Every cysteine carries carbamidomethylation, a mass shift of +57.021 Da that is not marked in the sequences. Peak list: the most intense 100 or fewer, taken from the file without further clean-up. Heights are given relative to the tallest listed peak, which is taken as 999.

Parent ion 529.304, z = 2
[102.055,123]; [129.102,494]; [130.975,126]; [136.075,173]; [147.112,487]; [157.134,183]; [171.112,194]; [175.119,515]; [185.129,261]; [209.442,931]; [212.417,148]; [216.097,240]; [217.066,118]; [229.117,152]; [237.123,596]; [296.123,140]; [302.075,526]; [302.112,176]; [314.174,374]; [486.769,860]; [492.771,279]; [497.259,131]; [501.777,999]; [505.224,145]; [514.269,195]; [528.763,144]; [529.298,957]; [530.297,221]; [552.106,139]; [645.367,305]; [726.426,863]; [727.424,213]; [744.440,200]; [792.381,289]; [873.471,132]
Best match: LAEVEVNRK
Match confidence: 0.98
Mods: none
Molecular formula: C45H80N14O15
Calculated mass: 1056.5928 Da
Matched intensity: 30%
Source protein: Large ribosomal subunit protein bL20 (rplT, A0A3S6QQ13)
Position in protein: 85-93
Precursor neutral mass: 1056.593 Da
Residues whose order the peaks leave open: L1-A2, E5-R8
Fragment matches: 102.055 immonium E | 129.102 y1-H2O | 147.112 y1 | 157.134 a2 | 185.129 b2 | 314.174 b3 | 645.367 y5 | 726.426 y6-H2O | 727.424 y6-H2O M+1 | 744.440 y6 | 873.471 y7

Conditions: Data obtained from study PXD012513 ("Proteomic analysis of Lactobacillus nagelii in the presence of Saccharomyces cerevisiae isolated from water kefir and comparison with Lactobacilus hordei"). Conditions of this sample: organism: Liquorilactobacillus hordei; strain: TMW 1.1822; material: whole culture cells; treatment: none (single culture); time: 10 hour; medium: water kefir medium. The protein sample was treated with trypsin for digestion. Mass spectrometer Q Exactive HF, fragmentation HCD.